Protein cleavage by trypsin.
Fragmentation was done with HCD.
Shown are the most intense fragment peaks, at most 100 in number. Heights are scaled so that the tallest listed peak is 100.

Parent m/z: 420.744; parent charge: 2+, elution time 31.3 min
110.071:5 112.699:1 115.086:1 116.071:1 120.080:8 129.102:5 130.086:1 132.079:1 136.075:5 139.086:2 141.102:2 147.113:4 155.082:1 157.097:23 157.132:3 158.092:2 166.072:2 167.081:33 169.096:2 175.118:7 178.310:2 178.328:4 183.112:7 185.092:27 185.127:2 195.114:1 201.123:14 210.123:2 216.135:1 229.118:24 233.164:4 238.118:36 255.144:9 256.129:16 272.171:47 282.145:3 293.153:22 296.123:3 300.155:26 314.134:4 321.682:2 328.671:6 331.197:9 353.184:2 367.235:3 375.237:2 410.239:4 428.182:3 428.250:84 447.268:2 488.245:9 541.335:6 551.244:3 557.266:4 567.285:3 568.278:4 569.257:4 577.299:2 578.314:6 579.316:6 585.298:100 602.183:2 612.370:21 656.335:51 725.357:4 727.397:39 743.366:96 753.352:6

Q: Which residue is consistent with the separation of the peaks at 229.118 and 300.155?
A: The residue matching the gap of 71.037 is alanine (A), residue mass 71.037.

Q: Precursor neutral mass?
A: 839.473 Da, found by subtracting 1.00728 from the m/z and multiplying the difference by 2.

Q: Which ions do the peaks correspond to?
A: 147.113: y1, 331.197: y3, 428.250: y4, 541.335: y5, 612.370: y6, 727.397: y7, 229.118: b2, 300.155: b3, 129.102: y1-H2O, 130.086: y1-NH3, 216.135: y2-H2O, 410.239: y4-H2O, 282.145: b3-H2O, 201.123: a2

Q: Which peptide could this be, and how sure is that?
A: IDALPPSK (prob. 99%)